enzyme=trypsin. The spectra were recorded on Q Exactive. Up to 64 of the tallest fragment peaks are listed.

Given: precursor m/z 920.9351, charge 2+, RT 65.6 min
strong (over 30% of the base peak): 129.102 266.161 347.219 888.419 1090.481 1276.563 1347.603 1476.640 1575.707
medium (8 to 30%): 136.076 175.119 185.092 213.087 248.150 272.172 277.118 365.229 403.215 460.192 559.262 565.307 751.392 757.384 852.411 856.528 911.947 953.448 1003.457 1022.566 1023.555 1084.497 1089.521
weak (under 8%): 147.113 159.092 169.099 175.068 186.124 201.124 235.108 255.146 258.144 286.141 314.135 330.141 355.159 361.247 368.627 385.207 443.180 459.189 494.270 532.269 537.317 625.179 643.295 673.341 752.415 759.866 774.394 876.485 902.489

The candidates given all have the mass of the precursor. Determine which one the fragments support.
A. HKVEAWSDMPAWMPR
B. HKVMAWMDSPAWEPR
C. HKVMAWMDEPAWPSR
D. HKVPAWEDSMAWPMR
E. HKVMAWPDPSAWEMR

A
Compare the matched b and y ions: 19 for A, 7 for B, 6 for C, 7 for D and 6 for E.

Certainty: secure, 99%
Ion assignments: 159.092 (immonium W); 169.099 (int PA); 175.119 (y1+); 248.150 (b2-H2O+); 255.146 (y2-NH3+); 266.161 (b2+); 272.172 (y2+); 347.219 (b3-H2O+); 365.229 (b3+); 403.215 (y3+); 494.270 (b4+); 537.317 (a5+); 565.307 (b5+); 643.295 (y5-NH3+); 751.392 (b6+); 757.384 (y6+); 852.411 (y14++); 888.419 (y7+); 911.947 (precursor-H2O++); 953.448 (b8+); 1003.457 (y8+); 1084.497 (b9+); 1090.481 (y9+); 1276.563 (y10+); 1347.603 (y11+); 1476.640 (y12+); 1575.707 (y13+)